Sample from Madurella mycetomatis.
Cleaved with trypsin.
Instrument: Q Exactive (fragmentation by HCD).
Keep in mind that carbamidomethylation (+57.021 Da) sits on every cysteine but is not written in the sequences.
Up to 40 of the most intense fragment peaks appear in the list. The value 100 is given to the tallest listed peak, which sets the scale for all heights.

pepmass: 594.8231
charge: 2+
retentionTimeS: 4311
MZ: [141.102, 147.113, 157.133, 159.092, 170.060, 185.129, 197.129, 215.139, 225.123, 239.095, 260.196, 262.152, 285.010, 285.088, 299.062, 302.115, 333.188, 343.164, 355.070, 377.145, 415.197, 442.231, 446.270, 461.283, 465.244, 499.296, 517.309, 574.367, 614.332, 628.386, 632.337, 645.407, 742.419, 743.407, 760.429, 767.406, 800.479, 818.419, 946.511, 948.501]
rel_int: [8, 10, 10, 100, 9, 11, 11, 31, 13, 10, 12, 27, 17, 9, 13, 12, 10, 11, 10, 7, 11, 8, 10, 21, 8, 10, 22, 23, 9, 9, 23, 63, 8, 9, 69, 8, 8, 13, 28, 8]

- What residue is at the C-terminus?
  It is lysine (K).

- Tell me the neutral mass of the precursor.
  1187.632 Da; that is (m/z − 1.00728) times 2.

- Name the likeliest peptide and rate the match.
  [Acetyl]-SIWDALTGRK
Estimated confidence: 99%
Also possible: -

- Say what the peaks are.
    159.092 immonium W
  760.429 y7
  645.407 y6
  215.139 a2
  946.511 y8
  574.367 y5
  461.283 y4
  225.123 b2-18
  302.115 WD internal
  185.129 AL internal
  415.197 IWD internal
  157.133 AL-28 internal
  147.113 y1
  743.407 y7-17
  742.419 y7-18
  465.244 y8-17^2

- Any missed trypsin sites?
  1: after R9.

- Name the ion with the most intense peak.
  m/z 159.092 is assigned as immonium W, that is, the immonium ion of tryptophan.